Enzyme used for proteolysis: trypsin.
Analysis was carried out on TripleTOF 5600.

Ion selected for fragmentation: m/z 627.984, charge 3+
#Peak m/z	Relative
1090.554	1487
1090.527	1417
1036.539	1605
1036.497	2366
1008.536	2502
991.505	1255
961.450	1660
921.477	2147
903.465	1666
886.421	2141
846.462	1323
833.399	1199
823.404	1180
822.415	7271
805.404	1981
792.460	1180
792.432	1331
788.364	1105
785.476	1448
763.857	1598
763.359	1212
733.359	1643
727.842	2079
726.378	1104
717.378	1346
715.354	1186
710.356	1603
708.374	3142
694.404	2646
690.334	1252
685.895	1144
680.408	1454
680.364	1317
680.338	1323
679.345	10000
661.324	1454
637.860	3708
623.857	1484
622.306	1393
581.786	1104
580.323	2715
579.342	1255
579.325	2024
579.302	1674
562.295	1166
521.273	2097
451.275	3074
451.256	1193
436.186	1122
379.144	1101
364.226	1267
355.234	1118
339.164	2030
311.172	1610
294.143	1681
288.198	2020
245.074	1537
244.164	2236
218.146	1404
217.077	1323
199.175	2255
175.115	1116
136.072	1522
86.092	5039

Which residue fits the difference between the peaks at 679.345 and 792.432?
The gap is 113.087, which matches leucine or isoleucine (L/I), residue mass 113.084.

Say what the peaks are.
244.16 -> y2+, 355.23 -> b3+, 379.14 -> int(FC(cam)A), 436.19 -> int(GTNY), 521.27 -> y4+, 622.31 -> precursor-NH3+++, 661.32 -> y6-H2O+, 679.35 -> y6+, 715.35 -> b6-H2O+, 733.36 -> b6+, 792.43 -> y7+, 846.46 -> b7+, 903.47 -> y8-H2O+, 921.48 -> y8+, 1036.50 -> y9+, 1090.53 -> b9+

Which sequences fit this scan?
LIQFC(cam)AIDELGTNYPK
Match probability: 0.99

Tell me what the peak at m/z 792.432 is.
The signal at m/z 792.432 is annotated y7+: the last 7 residues (LGTNYPK), charge 1+.